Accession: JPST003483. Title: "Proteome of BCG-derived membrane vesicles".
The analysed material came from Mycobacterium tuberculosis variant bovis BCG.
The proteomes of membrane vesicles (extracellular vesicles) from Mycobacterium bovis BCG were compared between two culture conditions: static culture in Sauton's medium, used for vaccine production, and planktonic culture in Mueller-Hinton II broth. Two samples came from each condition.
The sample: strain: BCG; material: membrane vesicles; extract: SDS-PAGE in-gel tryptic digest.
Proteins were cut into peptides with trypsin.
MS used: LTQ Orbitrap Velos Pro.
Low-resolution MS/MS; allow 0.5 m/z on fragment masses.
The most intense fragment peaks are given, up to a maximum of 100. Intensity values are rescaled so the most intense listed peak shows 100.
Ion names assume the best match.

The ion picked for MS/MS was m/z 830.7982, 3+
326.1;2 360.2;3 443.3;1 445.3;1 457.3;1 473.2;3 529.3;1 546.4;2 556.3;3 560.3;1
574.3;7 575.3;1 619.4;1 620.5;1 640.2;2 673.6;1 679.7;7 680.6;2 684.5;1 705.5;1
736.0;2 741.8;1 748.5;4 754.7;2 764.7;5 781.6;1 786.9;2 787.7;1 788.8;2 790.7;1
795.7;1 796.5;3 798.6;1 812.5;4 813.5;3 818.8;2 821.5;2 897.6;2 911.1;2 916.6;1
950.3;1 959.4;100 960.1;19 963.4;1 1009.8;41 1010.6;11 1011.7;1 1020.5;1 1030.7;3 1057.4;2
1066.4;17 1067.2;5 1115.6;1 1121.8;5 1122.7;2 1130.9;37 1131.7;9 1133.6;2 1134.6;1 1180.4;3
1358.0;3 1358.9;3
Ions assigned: 796.5 -> y_7; 1010.6 -> y_9; 1358.0 -> y_12; 679.7 -> y_12^2; 764.7 -> y_14^2; 959.4 -> y_17^2; 1066.4 -> y_19^2; 1130.9 -> y_20^2; 1180.4 -> y_21^2; 360.2 -> b_3; 574.3 -> b_5; 1133.6 -> b_10; 1121.8 -> y_20-18^2; 556.3 -> b_5-18; 1009.8 -> y_18^2 or b_18^2; 575.3 -> b_5 isotope; 1011.7 -> y_9 isotope; 1134.6 -> b_10 isotope
Peptide candidates:
#1 MVELTPYEGIPHLITPIITQPK	99%
Molecular formula: C116H188N26O32S
Calculated mass: 2489.3604 Da
Mass error: +5.0 ppm
Protein match: DNA translocase FtsK (ftsK, P9WNA3)
Measured neutral mass: 2489.373 Da
Residues whose order the peaks leave open: L4-T5, P6-E8, G9-I10, P11-L13, I14-T15, P16-K22